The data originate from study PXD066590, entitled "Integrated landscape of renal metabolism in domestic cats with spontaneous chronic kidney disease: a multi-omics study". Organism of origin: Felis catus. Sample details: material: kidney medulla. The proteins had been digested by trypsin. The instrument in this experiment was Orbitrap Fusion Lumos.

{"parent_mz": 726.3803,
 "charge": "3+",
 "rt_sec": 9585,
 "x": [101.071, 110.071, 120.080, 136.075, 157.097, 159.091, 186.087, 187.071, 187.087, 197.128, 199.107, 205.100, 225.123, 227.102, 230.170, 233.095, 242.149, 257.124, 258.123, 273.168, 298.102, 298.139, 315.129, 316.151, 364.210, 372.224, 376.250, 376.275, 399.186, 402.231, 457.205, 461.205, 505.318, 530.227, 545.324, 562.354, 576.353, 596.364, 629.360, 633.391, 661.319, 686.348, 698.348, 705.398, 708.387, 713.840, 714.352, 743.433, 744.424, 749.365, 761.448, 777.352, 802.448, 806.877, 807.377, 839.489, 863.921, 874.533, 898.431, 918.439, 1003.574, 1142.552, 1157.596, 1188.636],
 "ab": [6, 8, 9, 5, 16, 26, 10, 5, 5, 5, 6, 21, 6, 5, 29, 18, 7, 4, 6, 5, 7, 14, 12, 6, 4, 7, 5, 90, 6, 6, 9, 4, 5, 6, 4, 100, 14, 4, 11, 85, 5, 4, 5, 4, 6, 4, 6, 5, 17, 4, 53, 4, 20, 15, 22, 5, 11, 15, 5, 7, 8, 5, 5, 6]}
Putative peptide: TMLDSLWAAGQELQAWK(+229.16)
ID confidence: 99%
Other possibilities: -
PTMs: a TMT 6/10/11-plex tag on K17
Chemical formula: C96[13C]4H154N23[15N]O28S
Error: +0.0 ppm
Matched intensity: 67%
Bonds covered: 10 of 16
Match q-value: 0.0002
From protein: Triokinase/FMN cyclase (TKFC, A0ABI8AB51)
Protein positions: 494-510
Observed mass: 2176.119 Da
Stretches of unproven order: T1-M2, L3-D4, S5-L6, W7-A8, A9-Q11
Fragment assignments: [(376.275, "y1 +K(+229.16)"), (562.354, "y2 +W"), (633.391, "y3 +A"), (761.448, "y4 +Q"), (874.533, "y5 +L"), (1003.574, "y6 +E"), (233.095, "b2 +TM"), (461.205, "b4 +LD"), (661.319, "b6 +SL"), (918.439, "b8 +WA"), (545.324, "y2-NH3"), (273.168, "y2-NH3++"), (743.433, "y4-H2O"), (744.424, "y4-NH3"), (530.227, "b5-H2O"), (205.100, "a2"), (186.087, "internal GQ"), (242.149, "internal LQ"), (257.124, "internal AGQ"), (258.123, "internal WA"), (298.139, "internal LDS-H2O"), (315.129, "internal GQE"), (316.151, "internal LDS"), (101.071, "Imm-Q"), (159.091, "Imm-W"), (230.170, "tag ion")]